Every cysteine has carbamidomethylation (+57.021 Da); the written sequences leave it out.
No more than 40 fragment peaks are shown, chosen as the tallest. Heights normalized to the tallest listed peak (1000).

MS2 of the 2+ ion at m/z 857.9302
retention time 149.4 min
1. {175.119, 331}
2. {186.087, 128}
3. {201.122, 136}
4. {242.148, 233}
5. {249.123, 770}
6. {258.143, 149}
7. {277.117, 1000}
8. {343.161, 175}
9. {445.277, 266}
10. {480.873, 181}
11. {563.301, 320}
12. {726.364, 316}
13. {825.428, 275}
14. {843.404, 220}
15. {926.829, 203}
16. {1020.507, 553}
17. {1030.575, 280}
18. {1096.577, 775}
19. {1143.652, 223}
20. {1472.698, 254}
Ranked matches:
1. FEADGVSAIVYTDISK [0.90]
Modified residues: none
Monoisotopic mass: 1713.8461 Da
Precursor error: -0.2 ppm
Explained intensity: 58%
Protein: 1-(5-phosphoribosyl)-5-[(5-phosphoribosylamino)methylideneamino] imidazole-4-carboxamide isomerase (hisA, Q9HU43)
Assigned peaks: 201.12 internal-IS; 249.12 a2+; 258.14 internal-VSA; 277.12 b2+; 343.16 internal-ADGV; 563.30 y5+; 726.36 y6+; 825.43 y7+; 1096.58 y10+

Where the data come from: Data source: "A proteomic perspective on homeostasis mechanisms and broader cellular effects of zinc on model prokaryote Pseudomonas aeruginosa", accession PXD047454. Origin (species): Pseudomonas aeruginosa PAO1. Recorded for this sample: material: cells; medium: M9 minimal medium; time: 16 h (mid-log phase). The digest was prepared with trypsin. Recorded on Q Exactive.